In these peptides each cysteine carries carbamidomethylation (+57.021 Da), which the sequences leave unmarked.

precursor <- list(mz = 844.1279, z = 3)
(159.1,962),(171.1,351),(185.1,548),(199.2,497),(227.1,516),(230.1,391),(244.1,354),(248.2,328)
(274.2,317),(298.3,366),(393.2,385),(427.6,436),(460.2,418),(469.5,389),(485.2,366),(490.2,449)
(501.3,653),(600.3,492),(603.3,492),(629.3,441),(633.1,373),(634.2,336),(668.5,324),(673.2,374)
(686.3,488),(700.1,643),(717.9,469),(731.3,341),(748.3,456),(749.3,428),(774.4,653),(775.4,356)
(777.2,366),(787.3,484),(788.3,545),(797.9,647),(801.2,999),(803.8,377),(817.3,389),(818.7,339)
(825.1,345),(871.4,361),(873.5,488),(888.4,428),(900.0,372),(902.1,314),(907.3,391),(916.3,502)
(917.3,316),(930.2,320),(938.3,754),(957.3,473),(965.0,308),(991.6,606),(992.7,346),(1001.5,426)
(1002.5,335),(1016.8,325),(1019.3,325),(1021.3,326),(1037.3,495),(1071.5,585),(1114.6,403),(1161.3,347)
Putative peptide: IAILSGDFLLANACNGLALLQNTK [confident, 99%]
Modified residues: only the fixed ones
Monoisotopic mass: 2529.3625 Da
Precursor mass error: -0.2 ppm
Cleavages seen: 9 of 23
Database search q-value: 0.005
Measured neutral mass: 2529.362 Da
Order taken from the database: I1-A2, I3-F8, L10-A11, N12-C14, G16-L19, Q21-N22, T23-K24
Peak annotations:
y15(2+): 801.2
y10: 1071.5
b2: 185.1
y5: 603.3
y7 or b15(2+): 787.3
y9: 957.3
y4: 490.2
b11: 1114.6
b8: 817.3
y2: 248.2
b20(2+): 1021.3

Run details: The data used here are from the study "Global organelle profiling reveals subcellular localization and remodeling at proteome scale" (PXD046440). The study covers Homo sapiens and Human coronavirus OC43. Protein digestion was performed with trypsin. Instrument and fragmentation method: Orbitrap Fusion Lumos, HCD. MS2 resolution: low (0.5 m/z tolerance).